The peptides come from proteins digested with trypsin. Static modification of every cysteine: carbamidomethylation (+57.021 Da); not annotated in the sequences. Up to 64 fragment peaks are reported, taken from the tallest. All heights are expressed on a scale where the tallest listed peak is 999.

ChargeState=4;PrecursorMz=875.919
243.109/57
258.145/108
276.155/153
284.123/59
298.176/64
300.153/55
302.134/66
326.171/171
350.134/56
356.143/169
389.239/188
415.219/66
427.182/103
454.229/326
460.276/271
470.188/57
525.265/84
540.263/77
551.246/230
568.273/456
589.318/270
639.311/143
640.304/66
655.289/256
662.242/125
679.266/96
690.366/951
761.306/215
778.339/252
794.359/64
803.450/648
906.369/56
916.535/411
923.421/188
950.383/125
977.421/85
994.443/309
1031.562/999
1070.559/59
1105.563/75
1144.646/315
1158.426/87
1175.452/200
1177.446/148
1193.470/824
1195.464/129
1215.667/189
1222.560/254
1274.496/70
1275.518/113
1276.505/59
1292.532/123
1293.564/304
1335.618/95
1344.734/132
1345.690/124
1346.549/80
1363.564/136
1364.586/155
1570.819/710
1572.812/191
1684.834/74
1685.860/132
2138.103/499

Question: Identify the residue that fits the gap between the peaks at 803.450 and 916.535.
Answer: The separation is 113.085, consistent with leucine or isoleucine (L/I) at residue mass 113.084.

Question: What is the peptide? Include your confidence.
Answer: YGQ[Deamidated]SAGNVGDEGGVAPDIQNPEEALDLITEAIEK
Estimated probability: 0.90
Other possibilities: YGQSAGN[Deamidated]VGDEGGVAPDIQNPEEALDLITEAIEK (0.05)
The fragments leave the site open.

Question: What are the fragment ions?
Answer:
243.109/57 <QN internal>
258.145/108 <y2-18>
276.155/153 <y2>
284.123/59 <APD internal>
298.176/64 <none>
300.153/55 <ALD internal>
302.134/66 <TEA internal>
326.171/171 <PDI internal>
350.134/56 <b3>
356.143/169 <PEE internal>
389.239/188 <y3>
415.219/66 <ITEA internal>
427.182/103 <PEEA internal>
454.229/326 <PDIQ internal>
460.276/271 <y4>
470.188/57 <NPEE internal>
525.265/84 <none>
540.263/77 <PEEAL internal>
551.246/230 <none>
568.273/456 <PDIQN internal>
589.318/270 <y5>
639.311/143 <none>
640.304/66 <none>
655.289/256 <PEEALD internal>
662.242/125 <b7-17>
679.266/96 <b7>
690.366/951 <y6>
761.306/215 <b8-17>
778.339/252 <b8>
794.359/64 <none>
803.450/648 <y7>
906.369/56 <none>
916.535/411 <y8>
923.421/188 <none>
950.383/125 <b10>
977.421/85 <none>
994.443/309 <none>
1031.562/999 <y9>
1070.559/59 <none>
1105.563/75 <none>
1144.646/315 <y10>
1158.426/87 <none>
1175.452/200 <b13-18>
1177.446/148 <none>
1193.470/824 <b13>
1195.464/129 <none>
1215.667/189 <none>
1222.560/254 <none>
1274.496/70 <none>
1275.518/113 <b14-17>
1276.505/59 <none>
1292.532/123 <b14>
1293.564/304 <none>
1335.618/95 <none>
1344.734/132 <y12>
1345.690/124 <none>
1346.549/80 <b15-17>
1363.564/136 <b15>
1364.586/155 <none>
1570.819/710 <y14>
1572.812/191 <none>
1684.834/74 <none>
1685.860/132 <none>
2138.103/499 <none>

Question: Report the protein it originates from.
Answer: Enolase (SMACR_00379, A0A8S8ZQ61), residues 201 to 234.

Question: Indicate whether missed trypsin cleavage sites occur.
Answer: No, none.

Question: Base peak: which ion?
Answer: Ion y9 is the peak at m/z 1031.562: the last 9 residues (DLITEAIEK), charge 1+.